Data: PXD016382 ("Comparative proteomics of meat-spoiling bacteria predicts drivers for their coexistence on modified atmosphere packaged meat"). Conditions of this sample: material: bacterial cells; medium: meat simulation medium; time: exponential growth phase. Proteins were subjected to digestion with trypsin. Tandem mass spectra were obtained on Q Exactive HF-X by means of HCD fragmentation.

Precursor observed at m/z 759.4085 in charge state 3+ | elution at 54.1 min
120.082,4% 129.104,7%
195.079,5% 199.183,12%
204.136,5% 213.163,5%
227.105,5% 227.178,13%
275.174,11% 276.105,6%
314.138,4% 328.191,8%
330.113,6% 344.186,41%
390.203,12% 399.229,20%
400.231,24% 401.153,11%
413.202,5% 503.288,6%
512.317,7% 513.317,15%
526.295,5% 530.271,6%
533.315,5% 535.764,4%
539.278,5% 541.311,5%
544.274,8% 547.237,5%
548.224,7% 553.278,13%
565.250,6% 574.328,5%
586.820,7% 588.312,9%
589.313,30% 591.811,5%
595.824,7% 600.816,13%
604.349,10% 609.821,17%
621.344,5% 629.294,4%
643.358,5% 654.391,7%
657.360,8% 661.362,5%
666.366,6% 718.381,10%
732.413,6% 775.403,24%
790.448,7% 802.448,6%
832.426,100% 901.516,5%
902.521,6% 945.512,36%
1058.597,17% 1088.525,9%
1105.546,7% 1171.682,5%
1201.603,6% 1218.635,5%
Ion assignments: 832.426 y10, 945.512 y11, 775.403 y9, 1058.597 y12, 609.821 b11++, 600.816 b11-H2O++, 227.178 int IL, 553.278 b10++, 199.183 int IL-CO, 390.203 y4, 401.153 b4-NH3, 275.174 y3, 718.381 y8, 1088.525 b10-NH3, 657.360 b12-H2O++, 544.274 b10-H2O++, 129.104 y1-H2O, 1105.546 b10, 548.224 b5-NH3, 330.113 b3-NH3, 565.250 b5, 1201.603 b11-NH3, 503.288 y5, 276.105 b2, 666.366 b12++, 574.328 y6, 1218.635 b11, 547.237 b5-H2O, 526.295 int PDTVI, 1171.682 y13, 661.362 y7, 204.136 y2, 213.163 int VI, 314.138 int PDT, 120.082 immonium F
First choice: QM(ox)AAFKPDTVILLGGGSALDAGK (0.90)
Mods: oxidation on M2 | Theoretical neutral mass: 2275.1882 Da | Precursor error: +6.8 ppm | Matched intensity: 61% | Neutral mass: 2275.204 Da | Residues the ladder does not order: Q1-M2, A3-F5, K6-V10, G22-K23
Likely interfering peptide: HQEILFDESSATESVASAVTR [z=3] - 533.315 y5, 604.349 y6, 621.344 b5, 790.448 y8